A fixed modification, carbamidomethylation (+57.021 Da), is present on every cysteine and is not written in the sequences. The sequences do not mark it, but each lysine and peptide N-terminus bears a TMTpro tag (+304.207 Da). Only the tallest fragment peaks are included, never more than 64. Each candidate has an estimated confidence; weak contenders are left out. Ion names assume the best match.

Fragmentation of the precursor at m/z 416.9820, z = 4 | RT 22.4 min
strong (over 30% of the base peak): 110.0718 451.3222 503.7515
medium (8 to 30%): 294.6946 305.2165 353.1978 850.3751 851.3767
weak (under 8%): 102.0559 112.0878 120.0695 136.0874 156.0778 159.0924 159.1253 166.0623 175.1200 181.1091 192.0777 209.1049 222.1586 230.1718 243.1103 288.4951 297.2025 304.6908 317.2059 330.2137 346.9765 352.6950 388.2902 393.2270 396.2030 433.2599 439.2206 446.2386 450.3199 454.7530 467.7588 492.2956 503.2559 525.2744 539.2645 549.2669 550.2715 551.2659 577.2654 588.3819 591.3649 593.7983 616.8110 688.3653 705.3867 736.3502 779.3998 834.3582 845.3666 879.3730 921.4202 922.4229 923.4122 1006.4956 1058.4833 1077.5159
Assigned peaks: 110.07 = imm. H | 503.75 = b5(2+) | 451.32 = y1 | 353.20 = b3(2+) | 294.69 = y2(2+) | 305.22 = cleaved tag | 539.26 = b6(2+) | 209.10 = int. AH | 159.09 = imm. W | 1006.50 = b5 | 588.38 = y2 | 330.21 = y3(2+) | 181.11 = int. AH-CO | 688.37 = b3-NH3 | 705.39 = b3 | 446.24 = b4(2+) | 593.80 = y7-H2O(2+) | 102.06 = imm. E | 112.09 = imm. R-NH3
Best match: REDWDAHK (99%)
Modifications: only the fixed ones | Elemental formula: C61[13C]14H115N17[15N]4O21 | Theoretical neutral mass: 1663.8927 Da | Bond coverage: 5 of 7 | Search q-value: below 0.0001 | Organism: Mus musculus | Order not shown by the fragments: R1-D3

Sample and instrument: The origin of the sample is Mus musculus. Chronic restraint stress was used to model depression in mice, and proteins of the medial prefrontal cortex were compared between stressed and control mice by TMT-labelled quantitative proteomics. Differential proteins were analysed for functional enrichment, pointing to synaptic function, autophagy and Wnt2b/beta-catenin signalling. Sample conditions: material: medial prefrontal cortex. Proteolysis: trypsin. Acquisition instrument: Orbitrap Fusion Lumos.